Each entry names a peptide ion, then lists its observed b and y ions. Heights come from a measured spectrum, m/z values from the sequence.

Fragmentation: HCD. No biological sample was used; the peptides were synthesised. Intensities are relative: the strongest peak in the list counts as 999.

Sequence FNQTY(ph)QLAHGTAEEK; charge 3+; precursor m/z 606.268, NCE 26
147.1128		110 [y(1)]
262.1186		400 [b(2)]
276.1554		220 [y(2)]
386.1852		100 [y(7)^2]
390.1772		90 [b(3)]
421.7038		70 [y(8)^2]
476.2351		20 [y(4)]
478.2458		40 [y(9)^2]
491.2249		20 [b(4)]
542.2751		80 [y(10)^2]
577.2828		30 [y(5)]
634.3043		170 [y(6)]
663.7899		400 [y(11)^2]
714.3138		999 [y(12)^2]
771.3632		190 [y(7)]
778.3431		460 [y(13)^2]
835.3645		380 [y(14)^2]
842.4003		110 [y(8)]
862.3131		50 [b(6)]
955.4843		50 [y(9)]

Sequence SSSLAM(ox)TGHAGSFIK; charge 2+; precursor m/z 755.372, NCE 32
147.1128		714 [y(1)]
175.0713		161 [b(2)]
260.1969		303 [y(2)]
262.1034		500 [b(3)]
375.1874		214 [b(4)]
407.2653		161 [y(3)]
446.2245		232 [b(5)]
494.2973		71 [y(4)]
532.7633		196 [y(10)^2]
551.3188		428 [y(5)]
552.2429		54 [b(12)^2]
568.2819		464 [y(11)^2]
622.3559		500 [y(6)]
624.8239		268 [y(12)^2]
668.3399		357 [y(13)^2]
711.8559		107 [y(14)^2]
751.3291		54 [b(8)]
759.4148		375 [y(7)]
816.4363		749 [y(8)]
888.3880		107 [b(9)]
917.4839		999 [y(9)]
959.4251		89 [b(10)]
1016.4466		54 [b(11)]
1064.5193		642 [y(10)]
1103.4786		125 [b(12)]
1135.5564		749 [y(11)]
1248.6405		89 [y(12)]
1250.5470		161 [b(13)]
1335.6726		89 [y(13)]
1363.6311		71 [b(14)]

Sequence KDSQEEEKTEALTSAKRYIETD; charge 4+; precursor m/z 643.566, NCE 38
134.0448		999 [y(1)]
230.1135		33 [b(4)^2]
235.0925		932 [y(2)]
244.1292		266 [b(2)]
331.1612		67 [b(3)]
359.1561		67 [b(6)^2]
459.2198		100 [b(4)]
538.2487		33 [b(9)^2]
541.7775		67 [y(9)^2]
588.2624		233 [b(5)]
592.3013		133 [y(10)^2]
602.7700		100 [b(10)^2]
638.2886		266 [b(11)^2]
644.6605		33 [b(17)^3]
648.8433		67 [y(11)^2]
684.3619		166 [y(12)^2]
694.8306		33 [b(12)^2]
699.0149		33 [b(18)^3]
717.3050		200 [b(6)]
748.8832		100 [y(13)^2]
796.3835		166 [y(6)]
799.4070		200 [y(14)^2]
815.0539		33 [y(21)^3]
846.3476		300 [b(7)]
863.4545		67 [y(15)^2]
924.4785		200 [y(7)]
974.4425		133 [b(8)]
995.5156		166 [y(8)]
1082.5476		300 [y(9)]
1183.5953		333 [y(10)]
1296.6794		67 [y(11)]
1367.7166		67 [y(12)]
1496.7592		33 [y(13)]